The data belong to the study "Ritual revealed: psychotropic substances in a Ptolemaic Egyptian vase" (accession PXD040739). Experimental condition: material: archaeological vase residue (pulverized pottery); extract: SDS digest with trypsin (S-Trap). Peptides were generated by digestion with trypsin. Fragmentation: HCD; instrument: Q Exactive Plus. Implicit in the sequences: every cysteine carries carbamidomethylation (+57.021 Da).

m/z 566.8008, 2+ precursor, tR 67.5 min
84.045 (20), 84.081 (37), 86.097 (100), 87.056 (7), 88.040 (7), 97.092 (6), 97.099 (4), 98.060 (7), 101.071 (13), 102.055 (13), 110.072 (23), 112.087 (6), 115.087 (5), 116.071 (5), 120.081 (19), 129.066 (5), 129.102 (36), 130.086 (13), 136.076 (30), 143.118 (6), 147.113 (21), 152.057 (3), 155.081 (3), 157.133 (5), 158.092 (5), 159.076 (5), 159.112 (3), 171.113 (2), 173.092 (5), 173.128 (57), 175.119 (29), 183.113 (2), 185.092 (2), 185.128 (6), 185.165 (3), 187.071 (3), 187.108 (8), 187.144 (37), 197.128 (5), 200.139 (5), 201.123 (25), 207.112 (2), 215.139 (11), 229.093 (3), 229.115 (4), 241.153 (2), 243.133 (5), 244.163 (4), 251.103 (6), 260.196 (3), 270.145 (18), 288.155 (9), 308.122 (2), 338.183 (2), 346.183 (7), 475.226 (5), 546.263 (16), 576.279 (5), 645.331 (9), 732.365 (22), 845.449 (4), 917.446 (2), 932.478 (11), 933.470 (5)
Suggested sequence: SISISVAAGGS[Formyl]R, 85%
Modifications: formylation on S11 | Elemental formula: C46H81N15O18 | Calculated monoisotopic mass: 1131.5884 Da | Error: -1.2 ppm | Cleavages seen: 7 of 11 | Precursor neutral mass: 1131.587 Da
Fragment annotation:
86.10 L/I immonium
101.07 int(AG-CO)
112.09 R-NH3 immonium
129.07 int(AG)
143.12 int(VA-CO)
158.09 y1-NH3
159.11 int(SV-CO)
171.11 int(VA)
173.13 a2
175.12 y1
183.11 b2-H2O
187.11 int(SV)
201.12 b2
270.15 b3-H2O
288.16 b3
475.23 y5
546.26 y6
645.33 y7
732.37 y8
845.45 y9
932.48 y10